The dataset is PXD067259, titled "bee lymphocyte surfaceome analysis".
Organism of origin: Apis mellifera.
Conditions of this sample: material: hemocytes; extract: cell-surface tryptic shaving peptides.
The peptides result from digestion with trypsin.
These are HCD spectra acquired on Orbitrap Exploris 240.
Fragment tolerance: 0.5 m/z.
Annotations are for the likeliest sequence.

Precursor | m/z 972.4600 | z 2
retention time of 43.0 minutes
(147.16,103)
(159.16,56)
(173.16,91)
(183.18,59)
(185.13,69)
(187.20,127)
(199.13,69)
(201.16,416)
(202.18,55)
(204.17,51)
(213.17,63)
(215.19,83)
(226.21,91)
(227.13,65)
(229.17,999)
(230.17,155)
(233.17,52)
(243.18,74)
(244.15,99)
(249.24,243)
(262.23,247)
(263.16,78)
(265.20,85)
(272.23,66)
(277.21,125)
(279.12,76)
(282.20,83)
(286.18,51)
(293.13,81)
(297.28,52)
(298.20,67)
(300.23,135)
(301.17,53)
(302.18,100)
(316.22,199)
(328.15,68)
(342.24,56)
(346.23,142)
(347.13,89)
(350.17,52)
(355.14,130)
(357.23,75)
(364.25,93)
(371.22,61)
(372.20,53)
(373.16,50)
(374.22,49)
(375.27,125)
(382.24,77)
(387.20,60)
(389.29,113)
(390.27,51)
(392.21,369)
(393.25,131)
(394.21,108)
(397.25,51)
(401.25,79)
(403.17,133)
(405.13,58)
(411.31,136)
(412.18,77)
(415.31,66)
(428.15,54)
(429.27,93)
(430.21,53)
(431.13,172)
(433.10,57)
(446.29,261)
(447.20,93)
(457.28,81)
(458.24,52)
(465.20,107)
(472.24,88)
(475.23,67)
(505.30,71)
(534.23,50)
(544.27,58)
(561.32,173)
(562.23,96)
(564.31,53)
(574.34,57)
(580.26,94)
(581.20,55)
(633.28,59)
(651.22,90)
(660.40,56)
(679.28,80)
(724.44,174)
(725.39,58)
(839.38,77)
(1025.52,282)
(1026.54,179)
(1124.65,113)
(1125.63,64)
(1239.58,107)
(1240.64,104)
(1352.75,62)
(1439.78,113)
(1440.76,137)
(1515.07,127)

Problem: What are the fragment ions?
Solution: 147.16 [y1 +K]; 262.23 [y2 +D]; 375.27 [y3 +I]; 446.29 [y4 +A]; 561.32 [y5 +D]; 724.44 [y6 +Y]; 839.38 [y7 +D]; 1025.52 [y9 +GE]; 1124.65 [y10 +V]; 1239.58 [y11 +D]; 1352.75 [y12 +L]; 1439.78 [y13 +S]; 229.17 [b2 +VE]; 392.21 [b3 +Y]; 505.30 [b4 +L]; 244.15 [y2-H2O]; 357.23 [y3-H2O]; 429.27 [y4-NH3]; 544.27 [y5-NH3]; 574.34 [b5-H2O]; 201.16 [a2]; 364.25 [a3]; 564.31 [a5]; 393.25 [b3 13C]; 447.20 [y4 13C]; 725.39 [y6 13C]; 1026.54 [y9 13C]; 1125.63 [y10 13C]; 1240.64 [y11 13C]

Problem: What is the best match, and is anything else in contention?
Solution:
1) VEYLSLDVGEDYDAIDK 99%

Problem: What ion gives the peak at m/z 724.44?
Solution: The annotation at m/z 724.44 is y6, which stands for the last 6 residues (YDAIDK), charge 1+.